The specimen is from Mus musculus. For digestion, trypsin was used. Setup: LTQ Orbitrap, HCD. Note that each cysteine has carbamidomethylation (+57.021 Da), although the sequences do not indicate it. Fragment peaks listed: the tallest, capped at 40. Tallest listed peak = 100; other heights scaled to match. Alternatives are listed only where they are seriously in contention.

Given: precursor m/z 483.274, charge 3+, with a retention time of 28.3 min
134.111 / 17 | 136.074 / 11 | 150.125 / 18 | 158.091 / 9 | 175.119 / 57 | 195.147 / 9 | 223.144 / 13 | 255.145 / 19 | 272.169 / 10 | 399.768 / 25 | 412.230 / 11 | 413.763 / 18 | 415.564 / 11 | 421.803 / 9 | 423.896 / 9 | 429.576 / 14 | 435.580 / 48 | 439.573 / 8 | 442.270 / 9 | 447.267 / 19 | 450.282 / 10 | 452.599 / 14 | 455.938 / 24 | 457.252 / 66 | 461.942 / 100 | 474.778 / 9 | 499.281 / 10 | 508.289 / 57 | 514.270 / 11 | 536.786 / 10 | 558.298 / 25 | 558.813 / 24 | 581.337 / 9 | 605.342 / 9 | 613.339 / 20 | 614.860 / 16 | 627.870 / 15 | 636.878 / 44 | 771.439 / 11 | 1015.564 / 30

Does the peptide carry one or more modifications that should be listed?
Yes, the peptide is modified: dimethylation on the N-terminus, oxidation on M1, dimethylation on K2 and dimethylation on K7.

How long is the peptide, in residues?
12 residues.

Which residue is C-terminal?
The residue is arginine (R).

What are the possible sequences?
[Dimethyl]-M[Oxidation]K[Dimethyl]TPFGK[Dimethyl]TPGQR
Confidence: 90%

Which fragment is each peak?
175.12 -> y1, 457.25 -> y4, 558.30 -> y5, 771.44 -> y7, 1015.56 -> y9, 508.29 -> y9++, 558.81 -> y10++, 636.88 -> y11++, 158.09 -> y1-NH3, 499.28 -> y9-H2O++, 627.87 -> y11-H2O++, 461.94 -> precursor-CH4SO+++

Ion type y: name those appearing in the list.
y1, y4, y5, y7, y9, y10 and y11.

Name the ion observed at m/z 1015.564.
The signal at m/z 1015.564 is annotated y9: the last 9 residues (PFGKTPGQR), charge 1+.

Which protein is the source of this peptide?
Spindlin-1 (Spin1, Q61142), residues 1 to 12.